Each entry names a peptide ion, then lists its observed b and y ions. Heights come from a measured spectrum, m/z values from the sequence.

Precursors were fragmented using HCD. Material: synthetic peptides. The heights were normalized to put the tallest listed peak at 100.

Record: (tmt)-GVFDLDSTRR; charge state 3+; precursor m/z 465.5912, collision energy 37
(166.114) 1 "y2^2+"
(175.119) 38 "y1"
(216.638) 3 "y3^2+"
(260.154) 100 "y4^2+"
(287.192) 12 "b1"
(317.667) 7 "y5^2+"
(331.220) 2 "y2"
(374.209) 65 "y6^2+"
(386.260) 43 "b2"
(431.723) 2 "y7^2+"
(432.268) 2 "y3"
(505.257) 6 "y8^2+"
(519.300) 8 "y4"
(533.328) 23 "b3"
(554.791) 2 "y9^2+"
(610.827) 7 "b9^2+"
(634.327) 5 "y5"
(648.355) 99 "b4"
(747.411) 2 "y6"
(761.440) 5 "b5"
(876.466) 18 "b6"
(963.498) 1 "b7"
(1009.506) 2 "y8"
(1064.546) 1 "b8"

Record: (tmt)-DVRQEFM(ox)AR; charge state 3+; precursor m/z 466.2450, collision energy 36
(175.119) 30 "y1"
(246.156) 8 "y2"
(300.687) 17 "b3^2+"
(345.197) 100 "b1"
(364.716) 5 "b4^2+"
(393.191) 2 "y3"
(429.238) 25 "b5^2+"
(444.266) 14 "b2"
(502.772) 17 "b6^2+"
(526.769) 19 "y8^2+"
(540.260) 5 "y4"
(576.289) 6 "b7^2+"
(600.367) 5 "b3"
(611.808) 2 "b8^2+"
(669.302) 2 "y5"
(797.361) 2 "y6"

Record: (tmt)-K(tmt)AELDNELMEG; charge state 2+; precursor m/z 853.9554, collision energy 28
(205.082) 2 "y2"
(336.122) 6 "y3"
(508.313) 29 "b5^2+"
(565.335) 7 "b6^2+"
(587.428) 3 "b1"
(629.856) 79 "b7^2+"
(686.398) 100 "b8^2+"
(751.918) 47 "b9^2+"
(787.508) 2 "b3"
(816.439) 41 "b10^2+"
(900.592) 1 "b4"
(1015.619) 3 "b5"
(1129.662) 1 "b6"
(1258.704) 5 "b7"
(1371.788) 4 "b8"

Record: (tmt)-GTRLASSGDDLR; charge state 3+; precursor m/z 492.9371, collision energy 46
(175.119) 60 "y1"
(272.674) 10 "b3^2+"
(287.192) 5 "b1"
(288.203) 100 "y2"
(329.216) 1 "b4^2+"
(388.239) 7 "b2"
(403.230) 9 "y3"
(451.766) 2 "b7^2+"
(480.277) 4 "b8^2+"
(518.257) 1 "y4"
(537.791) 17 "b9^2+"
(544.340) 1 "b3"
(575.278) 4 "y5"
(595.304) 11 "b10^2+"
(595.810) 7 "y11^2+"
(662.310) 5 "y6"
(749.342) 7 "y7"
(820.380) 5 "y8"
(933.464) 3 "y9"